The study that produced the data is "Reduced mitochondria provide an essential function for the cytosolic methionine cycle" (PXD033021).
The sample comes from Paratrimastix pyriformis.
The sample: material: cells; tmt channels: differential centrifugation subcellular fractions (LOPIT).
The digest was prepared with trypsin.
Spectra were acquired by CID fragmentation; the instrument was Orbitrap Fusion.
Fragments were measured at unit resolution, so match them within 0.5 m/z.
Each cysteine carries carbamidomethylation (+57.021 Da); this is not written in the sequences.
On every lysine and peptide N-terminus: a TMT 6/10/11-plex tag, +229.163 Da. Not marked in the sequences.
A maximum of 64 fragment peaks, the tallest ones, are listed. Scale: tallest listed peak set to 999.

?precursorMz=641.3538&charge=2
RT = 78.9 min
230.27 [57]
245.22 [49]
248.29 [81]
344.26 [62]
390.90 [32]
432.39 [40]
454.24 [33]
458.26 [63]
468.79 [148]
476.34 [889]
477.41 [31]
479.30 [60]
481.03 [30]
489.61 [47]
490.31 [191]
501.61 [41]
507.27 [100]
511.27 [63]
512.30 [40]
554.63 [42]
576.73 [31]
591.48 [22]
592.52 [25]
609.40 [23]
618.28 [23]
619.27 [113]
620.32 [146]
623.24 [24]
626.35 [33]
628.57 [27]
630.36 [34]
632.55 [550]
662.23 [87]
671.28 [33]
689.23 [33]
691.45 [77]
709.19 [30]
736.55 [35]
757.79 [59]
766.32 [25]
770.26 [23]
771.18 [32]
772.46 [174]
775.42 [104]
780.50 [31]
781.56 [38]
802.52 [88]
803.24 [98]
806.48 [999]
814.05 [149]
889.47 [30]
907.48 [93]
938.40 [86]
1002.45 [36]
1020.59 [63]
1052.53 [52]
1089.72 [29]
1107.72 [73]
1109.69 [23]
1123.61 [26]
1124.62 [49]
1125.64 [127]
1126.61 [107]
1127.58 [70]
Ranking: {"NYLADTISR": "confident"}
Calculated monoisotopic mass: 1280.6928 Da; Intensity explained: 62%; Protein: Glycosyl hydrolase family 13 catalytic domain-containing protein (PAPYR_4232, A0ABQ8UQ42); Location: 190-198; Protein's organism: Paratrimastix pyriformis; Observed mass: 1280.693 Da; Order taken from the database: none
Peak assignments: 245.22 [y2-NH3] | 344.26 [b1] | 458.26 [y4-H2O] | 476.34 [y4] | 477.41 [y4 13C] | 479.30 [a2] | 490.31 [b2-NH3] | 507.27 [b2] | 592.52 [a3] | 620.32 [b3] | 632.55 [p-H2O²⁺] | 662.23 [y6] | 691.45 [b4] | 775.42 [y7] | 806.48 [b5] | 889.47 [b6-H2O] | 907.48 [b6] | 938.40 [y8] | 1020.59 [b7] | 1107.72 [b8]